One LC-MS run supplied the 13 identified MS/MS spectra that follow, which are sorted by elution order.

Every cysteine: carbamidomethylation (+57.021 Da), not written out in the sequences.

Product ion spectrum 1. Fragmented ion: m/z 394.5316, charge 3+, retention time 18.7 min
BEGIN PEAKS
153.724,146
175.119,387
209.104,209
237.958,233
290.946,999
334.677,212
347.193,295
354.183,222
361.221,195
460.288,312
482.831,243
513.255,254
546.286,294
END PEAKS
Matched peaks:
ion	m/z
y1 +R	175.119
y4 +NSH	513.255
b2 +HA	209.104
Best match: HASPYINSHR (confidence 90%)

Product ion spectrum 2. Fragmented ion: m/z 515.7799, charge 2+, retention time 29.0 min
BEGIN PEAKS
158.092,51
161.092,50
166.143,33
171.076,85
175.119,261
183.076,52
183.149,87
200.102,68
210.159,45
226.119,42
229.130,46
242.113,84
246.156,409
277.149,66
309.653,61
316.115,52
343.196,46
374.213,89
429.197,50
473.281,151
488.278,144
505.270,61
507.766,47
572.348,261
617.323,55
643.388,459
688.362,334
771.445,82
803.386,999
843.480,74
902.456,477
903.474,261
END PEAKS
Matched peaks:
ion	m/z
y1 +R	175.119
y2 +A	246.156
y4 +IE	488.278
y5 +E	617.323
y6 +A	688.362
y7 +D	803.386
y8 +V	902.456
b3 +KVD	343.196
y1-NH3	158.092
y2-NH3	229.130
b2-H2O	210.159
int DAE	316.115
int DAEI	429.197
Best match: KVDAEIEAR (confidence 99%)
Probable second peptide in the scan: STAQAVVAQR/2 at m/z 515.78, with y3 374.213, y4 473.281, y5 572.348, y6 643.388, y7 771.445

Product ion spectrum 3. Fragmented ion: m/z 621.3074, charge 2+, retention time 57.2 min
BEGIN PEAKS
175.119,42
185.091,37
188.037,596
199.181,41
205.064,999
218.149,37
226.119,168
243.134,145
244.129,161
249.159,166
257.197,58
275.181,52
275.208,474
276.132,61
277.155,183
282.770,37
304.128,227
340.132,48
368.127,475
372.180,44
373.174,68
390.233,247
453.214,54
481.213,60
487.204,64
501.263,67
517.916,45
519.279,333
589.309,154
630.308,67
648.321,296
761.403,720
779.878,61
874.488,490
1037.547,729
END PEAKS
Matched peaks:
ion	m/z
y2 +KK	275.208
y3 +D	390.233
y4 +E	519.279
y5 +E	648.321
y6 +L	761.403
y7 +L	874.488
y8 +Y	1037.547
b2 +GM[Oxidation]	205.064
b3 +Y	368.127
b4 +L	481.213
y2-H2O	257.197
y4-H2O	501.263
y5-H2O	630.308
b3-CH4SO	304.128
a3	340.132
a4	453.214
precursor-CH4SO(2+)	589.309
int LE	243.134
int DK	244.129
int YL-CO	249.159
int YL	277.155
int EDK	373.174
int LEED	487.204
Best match: GM[Oxidation]YLLEEDKK (confidence 99%)

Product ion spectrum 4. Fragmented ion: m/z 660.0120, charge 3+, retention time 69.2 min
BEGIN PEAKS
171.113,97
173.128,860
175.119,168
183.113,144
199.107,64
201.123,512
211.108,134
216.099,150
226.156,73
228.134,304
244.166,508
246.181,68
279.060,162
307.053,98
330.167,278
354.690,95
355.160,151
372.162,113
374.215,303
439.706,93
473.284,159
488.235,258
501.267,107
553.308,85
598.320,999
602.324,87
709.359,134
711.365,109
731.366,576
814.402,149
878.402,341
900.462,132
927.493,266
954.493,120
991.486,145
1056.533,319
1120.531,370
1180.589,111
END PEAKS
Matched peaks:
ion	m/z
y2 +PK	244.166
y5 +GEA	501.267
y6 +P	598.320
y9 +EVQ	954.493
y11 +PE	1180.589
b2 +LN	228.134
y2-H2O	226.156
y7-NH3	709.359
y7-H2O(2+)	354.690
b2-NH3	211.108
int PGEA	355.160
Best match: LNTNIKNPEEVQPGEAPK (confidence 90%)

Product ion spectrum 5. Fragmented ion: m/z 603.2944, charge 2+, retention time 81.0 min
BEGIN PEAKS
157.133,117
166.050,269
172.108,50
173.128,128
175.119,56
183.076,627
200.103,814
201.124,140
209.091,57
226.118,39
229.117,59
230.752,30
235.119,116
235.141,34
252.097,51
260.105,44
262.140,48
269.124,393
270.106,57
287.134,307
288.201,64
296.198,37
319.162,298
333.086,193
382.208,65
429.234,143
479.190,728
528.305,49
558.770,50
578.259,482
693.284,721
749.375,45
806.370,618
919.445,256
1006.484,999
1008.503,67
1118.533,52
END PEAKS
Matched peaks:
ion	m/z
y2 +DK	262.140
y3 +G	319.162
y4 +C	479.190
y5 +V	578.259
y6 +D	693.284
y7 +I	806.370
y8 +L	919.445
y9 +S	1006.484
b2 +AQ	200.103
b3 +S	287.134
y10-H2O(2+)	558.770
b2-NH3	183.076
b3-H2O	269.124
b3-NH3	270.106
b4-H2O	382.208
a2	172.108
int SL-CO	173.128
int SL	201.124
int ID	229.117
int VC	260.105
int CGD	333.086
int SLID	429.234
Best match: AQSLIDVCGDK (confidence 99%)

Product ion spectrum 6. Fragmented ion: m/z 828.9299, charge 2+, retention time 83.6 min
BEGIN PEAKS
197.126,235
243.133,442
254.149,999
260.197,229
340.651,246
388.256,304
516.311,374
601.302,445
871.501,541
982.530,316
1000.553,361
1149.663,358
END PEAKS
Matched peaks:
ion	m/z
y2 +LK	260.197
y3 +Q	388.256
y4 +Q	516.311
y7 +NQI	871.501
y8-NH3	982.530
b3-H2O	254.149
int LE	243.133
Best match: GTLEEQQNQIQQLK (confidence 90%)

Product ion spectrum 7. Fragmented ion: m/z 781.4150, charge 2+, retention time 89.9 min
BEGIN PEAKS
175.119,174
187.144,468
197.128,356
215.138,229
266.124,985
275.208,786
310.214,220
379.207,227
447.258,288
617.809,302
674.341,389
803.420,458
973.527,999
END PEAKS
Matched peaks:
ion	m/z
y2 +KK	275.208
y4 +GD	447.258
y8	803.420
y10 +GL	973.527
y12(2+) +NM[Oxidation]	617.809
y13(2+) +L	674.341
b2 +IT	215.138
b2-H2O	197.128
b3-H2O	310.214
a2	187.144
Best match: ITLNM[Oxidation]GLGEAVGDKK (confidence 90%)

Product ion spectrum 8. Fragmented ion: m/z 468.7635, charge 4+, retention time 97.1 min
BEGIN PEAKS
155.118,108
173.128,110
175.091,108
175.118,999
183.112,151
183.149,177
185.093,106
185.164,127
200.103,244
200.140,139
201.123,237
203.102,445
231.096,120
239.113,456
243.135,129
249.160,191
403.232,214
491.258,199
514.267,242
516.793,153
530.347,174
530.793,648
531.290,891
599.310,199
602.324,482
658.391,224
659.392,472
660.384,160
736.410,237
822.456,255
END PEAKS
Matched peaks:
ion	m/z
y1 +R	175.118
y3 +VE	403.232
y4 +Q	531.290
y5 +A	602.324
b2 +TH	239.113
b10(2+)	530.793
y4-NH3	514.267
int AQ	200.103
Best match: THGLDTPKPLPLAQVER (confidence 90%)

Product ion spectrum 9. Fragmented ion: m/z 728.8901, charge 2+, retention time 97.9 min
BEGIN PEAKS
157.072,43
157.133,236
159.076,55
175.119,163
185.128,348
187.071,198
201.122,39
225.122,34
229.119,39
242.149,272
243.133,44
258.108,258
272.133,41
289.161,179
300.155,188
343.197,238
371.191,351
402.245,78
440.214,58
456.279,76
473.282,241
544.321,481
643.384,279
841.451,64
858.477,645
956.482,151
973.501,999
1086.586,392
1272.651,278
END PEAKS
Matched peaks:
ion	m/z
y1 +R	175.119
y2 +N	289.161
y3 +I	402.245
y4 +A	473.282
y5 +A	544.321
y6 +V	643.384
y8 +QS	858.477
y9 +D	973.501
y10 +I	1086.586
y12 +GE	1272.651
b2 +LA	185.128
b3 +G	242.149
b4 +E	371.191
y2-NH3	272.133
y8-NH3	841.451
y9-NH3	956.482
a2	157.133
a4	343.197
int GE-CO	159.076
int GE	187.071
int ID-CO	201.122
int EI-H2O	225.122
int ID	229.119
int EI	243.133
int AGE	258.108
int GEI	300.155
Best match: LAGEIDQSVAAINR (confidence 99%)

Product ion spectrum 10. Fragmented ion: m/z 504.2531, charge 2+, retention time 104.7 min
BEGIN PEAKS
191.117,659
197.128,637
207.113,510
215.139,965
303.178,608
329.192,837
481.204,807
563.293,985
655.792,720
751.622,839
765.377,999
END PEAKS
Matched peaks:
ion	m/z
y3 +PGR	329.192
y5 +SF	563.293
y7 +AM	765.377
a2	215.139
Best match: ELAMSFPGR (confidence 90%)

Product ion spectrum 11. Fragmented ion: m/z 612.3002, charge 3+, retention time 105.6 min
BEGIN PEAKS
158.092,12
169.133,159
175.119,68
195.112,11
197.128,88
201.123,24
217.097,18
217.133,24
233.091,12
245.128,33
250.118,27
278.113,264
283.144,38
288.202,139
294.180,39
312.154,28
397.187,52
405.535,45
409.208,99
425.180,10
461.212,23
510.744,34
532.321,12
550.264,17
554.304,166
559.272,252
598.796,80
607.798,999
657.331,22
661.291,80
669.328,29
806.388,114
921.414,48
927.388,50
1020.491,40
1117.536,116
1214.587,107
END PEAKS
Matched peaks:
ion	m/z
y1 +R	175.119
y2 +I	288.202
y4 +HE	554.304
y5 +D	669.328
y6 +H	806.388
y7 +D	921.414
y7(2+)	461.212
y8 +V	1020.491
y8(2+)	510.744
y9 +P	1117.536
y9(2+)	559.272
y10 +P	1214.587
y10(2+)	607.798
y11(2+) +V	657.331
b3 +GGY	278.113
b4 +F	425.180
y1-NH3	158.092
y9-H2O(2+)	550.264
y10-H2O(2+)	598.796
a3	250.118
a4	397.187
int PV-CO	169.133
int PP	195.112
int PV	197.128
int FP-CO	217.133
int FP	245.128
int PVP	294.180
int PVD	312.154
int PPVD	409.208
int PPVDHD	661.291
Best match: GGYFPVPPVDHDHEIR (confidence 99%)

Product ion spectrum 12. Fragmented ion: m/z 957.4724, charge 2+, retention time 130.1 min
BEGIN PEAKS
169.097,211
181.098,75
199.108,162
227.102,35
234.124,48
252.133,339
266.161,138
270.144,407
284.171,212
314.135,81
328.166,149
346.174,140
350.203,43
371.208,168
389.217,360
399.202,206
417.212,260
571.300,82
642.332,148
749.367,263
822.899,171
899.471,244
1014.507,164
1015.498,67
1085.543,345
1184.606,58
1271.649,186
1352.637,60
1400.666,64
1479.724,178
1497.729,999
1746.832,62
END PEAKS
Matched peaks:
ion	m/z
y2 +HK	284.171
y4 +TW	571.300
y5 +A	642.332
y8 +GTV	899.471
y9 +D	1014.507
y10 +A	1085.543
y11 +V	1184.606
y12 +S	1271.649
y13 +E	1400.666
y14 +P	1497.729
y14(2+)	749.367
y15(2+) +F	822.899
b2 +AP	169.097
b3 +T	270.144
b4 +F	417.212
y2-H2O	266.161
y14-H2O	1479.724
b3-H2O	252.133
b4-H2O	399.202
a4	389.217
int PT-H2O	181.098
int PT	199.108
int PE	227.102
int PES	314.135
int PTF-H2O	328.166
int PTF	346.174
Best match: APTFPESVADGTVATWHK (confidence 99%)

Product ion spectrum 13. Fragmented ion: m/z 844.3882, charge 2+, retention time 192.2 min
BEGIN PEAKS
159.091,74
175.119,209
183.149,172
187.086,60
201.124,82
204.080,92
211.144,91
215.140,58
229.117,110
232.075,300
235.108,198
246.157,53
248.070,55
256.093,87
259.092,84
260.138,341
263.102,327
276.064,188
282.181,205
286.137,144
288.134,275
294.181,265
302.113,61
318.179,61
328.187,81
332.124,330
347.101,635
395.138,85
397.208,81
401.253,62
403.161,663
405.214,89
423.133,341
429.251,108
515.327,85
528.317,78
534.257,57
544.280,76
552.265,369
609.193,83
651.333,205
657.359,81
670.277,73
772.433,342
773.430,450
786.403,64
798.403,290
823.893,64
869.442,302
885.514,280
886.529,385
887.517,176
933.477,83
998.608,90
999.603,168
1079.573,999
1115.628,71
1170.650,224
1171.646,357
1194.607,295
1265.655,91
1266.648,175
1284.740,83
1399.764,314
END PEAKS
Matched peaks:
ion	m/z
y2 +FK	294.181
y4 +EE	552.265
y5 +V	651.333
y6 +F	798.403
y7 +A	869.442
y9 +PL	1079.573
y10 +D	1194.607
y11 +A	1265.655
b2 +FD	263.102
b3 +C	423.133
b5 +AD	609.193
y3-H2O	405.214
y4-H2O	534.257
a2	235.108
a3	395.138
int PLA	282.181
int AFV	318.179
int DCA	347.101
int ADPL	397.208
int PLAF	429.251
int PLAFV	528.317
int PLAFVE	657.359
Best match: FDCADPLAFVEEFK (confidence 99%)
Probable second peptide in the scan: TWDLGDIIGAEGVLAR/2 at m/z 843.45, with y1 175.119, y2 246.157, b2 288.134, b3 403.161, y5 515.327, y8 772.433, y9 885.514, y12 1170.650

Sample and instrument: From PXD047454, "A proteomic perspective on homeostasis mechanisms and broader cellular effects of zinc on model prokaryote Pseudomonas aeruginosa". The sample was prepared from Pseudomonas aeruginosa PAO1. Conditions of this sample: material: cells; medium: M9 minimal medium; time: 16 h (mid-log phase). Protein digestion was performed with trypsin. Instrument of acquisition: Q Exactive.